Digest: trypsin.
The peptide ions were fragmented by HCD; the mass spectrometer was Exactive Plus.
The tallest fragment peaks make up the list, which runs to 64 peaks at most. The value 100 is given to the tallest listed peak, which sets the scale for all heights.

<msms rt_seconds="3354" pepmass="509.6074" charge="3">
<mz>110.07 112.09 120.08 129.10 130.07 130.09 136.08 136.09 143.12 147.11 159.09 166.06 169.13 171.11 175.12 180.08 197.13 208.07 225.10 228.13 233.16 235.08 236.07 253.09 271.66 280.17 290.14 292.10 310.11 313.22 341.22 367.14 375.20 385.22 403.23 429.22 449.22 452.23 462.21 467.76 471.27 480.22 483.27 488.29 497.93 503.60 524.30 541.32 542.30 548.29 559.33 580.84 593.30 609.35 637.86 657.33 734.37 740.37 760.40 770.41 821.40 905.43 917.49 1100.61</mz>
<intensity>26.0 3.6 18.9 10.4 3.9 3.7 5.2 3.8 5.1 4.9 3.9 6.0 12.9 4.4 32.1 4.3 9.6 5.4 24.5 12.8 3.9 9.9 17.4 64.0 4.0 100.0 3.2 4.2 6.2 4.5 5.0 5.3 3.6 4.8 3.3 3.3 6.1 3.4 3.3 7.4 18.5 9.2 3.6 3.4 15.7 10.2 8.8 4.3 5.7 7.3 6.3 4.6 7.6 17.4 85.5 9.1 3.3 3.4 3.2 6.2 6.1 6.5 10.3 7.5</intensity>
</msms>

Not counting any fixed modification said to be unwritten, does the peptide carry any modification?
Modifications to report: none.

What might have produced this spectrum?
#1 DHGGLIFIDLRDR | secure

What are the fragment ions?
imm H (110.07); imm R-NH3 (112.09); imm F (120.08); internal GL-CO (143.12); internal GL (171.11); y1 (175.12); a2 (225.10); internal GGL (228.13); b2-H2O (235.08); b2 (253.09); y4-NH3++ (271.66); y4++ (280.17); y2 (290.14); b3-H2O (292.10); b3 (310.11); internal GGLI (341.22); b4 (367.14); y6-H2O++ (385.22); y3-NH3 (429.22); a5 (452.23); b5-H2O (462.21); y7++ (467.76); y12+++ (471.27); b5 (480.22); parent-H2O+++ (503.60); y8++ (524.30); y4-H2O (541.32); y4-NH3 (542.30); y4 (559.33); y9++ (580.84); b6 (593.30); y10++ (609.35); y11++ (637.86); y5-NH3 (657.33); b7 (740.37); y6-NH3 (770.41); y7-NH3 (917.49)